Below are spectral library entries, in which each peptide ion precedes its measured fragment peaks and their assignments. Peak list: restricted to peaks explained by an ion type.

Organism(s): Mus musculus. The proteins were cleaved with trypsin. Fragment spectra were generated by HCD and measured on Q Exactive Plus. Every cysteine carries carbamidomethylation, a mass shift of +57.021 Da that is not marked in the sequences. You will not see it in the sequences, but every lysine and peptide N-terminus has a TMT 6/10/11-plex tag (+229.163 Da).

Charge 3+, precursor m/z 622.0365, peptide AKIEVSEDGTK
(230.170 | 100) <intact tag>
(273.212 | 6) <a1+>
(301.206 | 11) <b1+>
(329.735 | 16) <b2++>
(376.274 | 28) <y1+>
(386.278 | 10) <b3++>
(450.798 | 71) <b4++>
(477.323 | 7) <y2+>
(500.333 | 19) <b5++>
(534.344 | 52) <y3+>
(543.849 | 9) <b6++>
(608.371 | 7) <b7++>
(616.034 | 9) <parent-H2O+++>
(649.370 | 14) <y4+>
(658.461 | 5) <b2+>
(665.882 | 23) <b8++>
(694.393 | 5) <b9++>
(771.547 | 4) <b3+>
(778.413 | 8) <y5+>
(782.450 | 5) <y10++>
(865.443 | 16) <y6+>
(900.586 | 5) <b4+>
(964.509 | 9) <y7+>
(1093.559 | 6) <y8+>
(1206.636 | 4) <y9+>
Certainty: 0.99

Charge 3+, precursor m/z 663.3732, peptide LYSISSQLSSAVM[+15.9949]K
(101.071 | 19) <Imm-Q>
(136.075 | 18) <Imm-Y>
(143.117 | 15) <internal AV-CO>
(157.060 | 16) <internal SS-H2O>
(171.112 | 8) <internal AV>
(175.071 | 15) <internal SS>
(216.097 | 28) <internal SQ>
(230.169 | 75) <intact tag>
(285.118 | 9) <internal SSQ-H2O>
(303.128 | 9) <internal SSQ>
(311.692 | 16) <y3++>
(315.258 | 17) <a1+>
(343.253 | 31) <b1+>
(376.274 | 74) <y1+>
(459.311 | 100) <y2-CH4SO+>
(506.316 | 37) <b2+>
(523.309 | 66) <y2+>
(558.379 | 54) <y3-CH4SO+>
(575.337 | 23) <b3-H2O+>
(593.347 | 89) <b3+>
(622.377 | 33) <y3+>
(629.415 | 24) <y4-CH4SO+>
(678.437 | 14) <a4+>
(688.419 | 14) <b4-H2O+>
(693.416 | 12) <y4+>
(706.430 | 72) <b4+>
(716.447 | 24) <y5-CH4SO+>
(775.453 | 23) <b5-H2O+>
(780.447 | 13) <y5+>
(793.462 | 46) <b5+>
(803.478 | 30) <y6-CH4SO+>
(862.483 | 23) <b6-H2O+>
(867.475 | 15) <y6+>
(880.492 | 20) <b6+>
(980.560 | 12) <y7+>
(990.539 | 18) <b7-H2O+>
(1008.551 | 44) <b7+>
Certainty: 0.99

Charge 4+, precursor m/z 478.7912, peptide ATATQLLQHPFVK
(101.071 | 23) <Imm-Q>
(110.072 | 73) <Imm-H>
(120.081 | 10) <Imm-F>
(212.103 | 4) <internal TQ-H2O>
(214.155 | 3) <internal QL-CO>
(217.133 | 11) <internal PF-CO>
(230.113 | 5) <internal TQ>
(230.170 | 30) <intact tag>
(235.119 | 8) <internal HP>
(242.150 | 7) <internal QL>
(245.128 | 12) <internal PF>
(266.124 | 6) <internal QH>
(273.212 | 7) <a1+>
(301.207 | 23) <b1+>
(355.235 | 5) <internal QLL>
(360.235 | 11) <y4++>
(374.260 | 9) <a2+>
(376.275 | 51) <y1+>
(379.208 | 14) <internal LQH>
(384.243 | 10) <b2-H2O+>
(402.255 | 56) <b2+>
(428.766 | 10) <y5++>
(445.297 | 14) <a3+>
(455.282 | 5) <b3-H2O+>
(473.292 | 57) <b3+>
(475.344 | 33) <y2+>
(484.282 | 6) <y6-NH3++>
(492.293 | 5) <internal LLQH>
(549.337 | 3) <y7++>
(556.329 | 25) <b4-H2O+>
(574.339 | 20) <b4+>
(605.878 | 5) <y8++>
(622.412 | 25) <y3+>
(674.402 | 5) <a5+>
(684.387 | 8) <b5-H2O+>
(702.397 | 20) <b5+>
(719.464 | 100) <y4+>
Certainty: 0.99